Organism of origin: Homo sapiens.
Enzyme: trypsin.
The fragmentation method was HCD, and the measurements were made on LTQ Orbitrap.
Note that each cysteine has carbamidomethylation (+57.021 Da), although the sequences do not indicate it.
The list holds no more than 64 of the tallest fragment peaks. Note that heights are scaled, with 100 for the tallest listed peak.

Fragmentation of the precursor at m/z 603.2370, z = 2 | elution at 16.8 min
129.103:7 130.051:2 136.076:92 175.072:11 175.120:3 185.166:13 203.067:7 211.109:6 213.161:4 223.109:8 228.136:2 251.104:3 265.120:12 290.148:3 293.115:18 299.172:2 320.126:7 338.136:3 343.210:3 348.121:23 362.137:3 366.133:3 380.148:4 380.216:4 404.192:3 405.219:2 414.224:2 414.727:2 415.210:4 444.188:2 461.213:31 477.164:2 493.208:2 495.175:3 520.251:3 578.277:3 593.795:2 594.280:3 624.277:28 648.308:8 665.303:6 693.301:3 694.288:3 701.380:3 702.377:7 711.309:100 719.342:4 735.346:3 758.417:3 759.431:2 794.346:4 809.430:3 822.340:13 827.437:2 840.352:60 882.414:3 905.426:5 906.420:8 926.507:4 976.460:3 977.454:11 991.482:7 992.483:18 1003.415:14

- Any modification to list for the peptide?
  Yes, record formylation on S9.

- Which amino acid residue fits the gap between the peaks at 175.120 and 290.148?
  Here the gap is 115.028, a match for serine (S) with formylation with its residue mass of 115.027.

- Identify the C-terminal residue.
  Arginine, symbol R.

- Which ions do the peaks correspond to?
  m/z 175.120: y1 +R
m/z 290.148: y2 +S[+27.9949]
m/z 404.192: y3 +N
m/z 461.213: y4 +G
m/z 624.277: y5 +Y
m/z 711.309: y6 +S
m/z 840.352: y7 +E
m/z 1003.415: y8 +Y
m/z 203.067: b2 +DS
m/z 366.133: b3 +Y
m/z 495.175: b4 +E
m/z 444.188: y4-NH3
m/z 693.301: y6-H2O
m/z 694.288: y6-NH3
m/z 822.340: y7-H2O
m/z 493.208: y8-H2O++
m/z 348.121: b3-H2O
m/z 477.164: b4-H2O
m/z 175.072: a2
m/z 338.136: a3
m/z 223.109: SY-CO internal
m/z 251.104: SY internal
m/z 265.120: YE-CO internal
m/z 293.115: YE internal
m/z 362.137: SYE-H2O internal
m/z 380.148: SYE internal
m/z 136.076: Y immonium

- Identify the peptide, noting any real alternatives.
  DSYESYGNS[+27.9949]R [0.90]

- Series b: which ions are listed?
  b2, b3 and b4.

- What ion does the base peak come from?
  m/z 711.309: y6, the last 6 residues (SYGNSR), charge 1+.

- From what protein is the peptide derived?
  RNA-binding motif protein, X chromosome (RBMX, P38159), residues 283 to 292; it is shared, with other genes numbering 1.

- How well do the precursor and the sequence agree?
  Error -3.2 ppm vs. calculated m/z 603.2389.